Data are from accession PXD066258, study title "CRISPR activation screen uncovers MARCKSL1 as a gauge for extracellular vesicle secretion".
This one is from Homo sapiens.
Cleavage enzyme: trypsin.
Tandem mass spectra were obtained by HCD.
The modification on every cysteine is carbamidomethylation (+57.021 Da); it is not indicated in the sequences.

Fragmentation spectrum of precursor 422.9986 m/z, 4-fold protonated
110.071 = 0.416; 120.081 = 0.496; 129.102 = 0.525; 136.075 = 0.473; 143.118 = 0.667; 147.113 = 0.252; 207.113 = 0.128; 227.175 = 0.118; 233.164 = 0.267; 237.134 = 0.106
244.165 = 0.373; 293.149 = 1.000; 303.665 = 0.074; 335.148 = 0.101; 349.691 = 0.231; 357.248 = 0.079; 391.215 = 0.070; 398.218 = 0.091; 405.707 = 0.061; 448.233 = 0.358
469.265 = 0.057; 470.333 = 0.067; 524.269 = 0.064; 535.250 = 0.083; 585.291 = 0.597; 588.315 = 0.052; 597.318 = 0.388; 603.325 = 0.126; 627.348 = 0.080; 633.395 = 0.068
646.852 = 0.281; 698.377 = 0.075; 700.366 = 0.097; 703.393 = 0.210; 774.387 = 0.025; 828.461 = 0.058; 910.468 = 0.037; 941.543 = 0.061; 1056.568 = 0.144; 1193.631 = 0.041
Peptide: AVILVHDIKKDFYK
ID confidence: confident, 99%
Mods: none; Mass error: -0.5 ppm; Intensity explained: 64%; Bonds covered: 8 of 13; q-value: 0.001; Taxon: Homo sapiens; Neutral mass: 1687.965 Da; Order not shown by the fragments: A1-I3, K10-Y13
Fragment assignments: immonium H (110.071), immonium F (120.081), y1-18 (129.102), immonium Y (136.075), a2 (143.118), y1 (147.113), IL internal (227.175), VH internal (237.134), y2-17 (293.149), y11(3+) (469.265), y9-18(2+) (588.315), y9(2+) (597.318), y10(2+) (646.852), y5 (700.366), y11(2+) (703.393), y6 (828.461), y7 (941.543), y8 (1056.568), y9 (1193.631)